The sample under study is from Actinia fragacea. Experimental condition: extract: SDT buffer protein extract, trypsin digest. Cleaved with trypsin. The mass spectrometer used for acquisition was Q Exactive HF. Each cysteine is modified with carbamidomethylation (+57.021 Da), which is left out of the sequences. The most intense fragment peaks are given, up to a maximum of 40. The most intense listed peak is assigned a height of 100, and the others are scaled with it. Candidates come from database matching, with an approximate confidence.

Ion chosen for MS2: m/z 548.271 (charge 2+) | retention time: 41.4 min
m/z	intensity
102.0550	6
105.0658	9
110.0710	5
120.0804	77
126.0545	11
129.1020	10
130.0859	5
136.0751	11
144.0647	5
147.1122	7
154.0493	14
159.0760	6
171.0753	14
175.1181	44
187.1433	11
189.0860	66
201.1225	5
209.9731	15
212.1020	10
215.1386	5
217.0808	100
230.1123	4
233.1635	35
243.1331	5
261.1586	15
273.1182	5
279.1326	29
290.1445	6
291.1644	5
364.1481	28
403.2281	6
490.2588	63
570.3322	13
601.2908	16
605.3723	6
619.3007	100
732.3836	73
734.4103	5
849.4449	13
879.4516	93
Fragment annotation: 175.1181: y1 +R, 290.1445: y2 +D, 403.2281: y3 +I, 490.2588: y4 +S, 619.3007: y5 +E, 732.3836: y6 +L, 879.4516: y7 +F, 217.0808: b2 +SE, 364.1481: b3 +F, 273.1182: y2-NH3, 601.2908: y5-H2O, 189.0860: a2, 201.1225: int SI, 215.1386: int LE-CO, 233.1635: int FL-CO, 243.1331: int LE, 261.1586: int FL, 102.0550: imm E, 120.0804: imm F
Candidate sequences: {"SEFLESIDR": "99%"}
Molecular formula: C47H74N12O18; Calculated mass: 1094.5244 Da; Matched intensity: 79%; Residues the ladder does not order: S1-E2